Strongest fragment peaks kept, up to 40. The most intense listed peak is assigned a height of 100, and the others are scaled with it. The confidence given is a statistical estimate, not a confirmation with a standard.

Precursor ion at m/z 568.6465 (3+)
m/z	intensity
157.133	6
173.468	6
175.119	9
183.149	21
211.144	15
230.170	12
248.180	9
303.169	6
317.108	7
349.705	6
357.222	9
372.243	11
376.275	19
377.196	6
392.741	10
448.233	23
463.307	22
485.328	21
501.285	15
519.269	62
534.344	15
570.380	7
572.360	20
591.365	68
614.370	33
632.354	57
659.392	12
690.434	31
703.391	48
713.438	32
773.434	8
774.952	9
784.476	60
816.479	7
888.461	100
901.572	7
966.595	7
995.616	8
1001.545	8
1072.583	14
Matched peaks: 175.119 (y1 +R) | 377.196 (y3 +MA) | 448.233 (y4 +A) | 519.269 (y5 +A) | 632.354 (y6 +I) | 703.391 (y7 +A) | 816.479 (y8 +L) | 372.243 (b2 +(tmt)-AA) | 485.328 (b3 +L) | 572.360 (b4 +S) | 659.392 (b5 +S) | 773.434 (b7 +GG) | 888.461 (b8 +D) | 1001.545 (b9 +L) | 1072.583 (b10 +A) | 317.108 (internal-SGGD) | 230.170 (cleaved tag)
Matches:
1. (tmt)-AALSSGGDLAIAAMAR (confident, 99%)
PTMs: a TMT 6/10/11-plex tag on the N-terminus; Formula: C69[13C]4H127N20[15N]O23S; Precursor mass error: -3.6 ppm; Share of listed intensity explained: 50%; Bond coverage: 12 of 15; Taxon: Chaetomium thermophilum

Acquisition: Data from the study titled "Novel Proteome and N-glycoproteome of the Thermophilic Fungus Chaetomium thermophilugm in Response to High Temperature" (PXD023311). Source species: Thermochaetoides thermophila. Sample details: strain: CGMCC 3.17990; material: mycelium; medium: CCM medium; time: 3 days growth; temperature: 30, 50 and 55 °C mixed in one TMT set; fraction: 16. Protein digestion was performed with trypsin. The measurements used Q Exactive Plus as the mass spectrometer and HCD for fragmentation.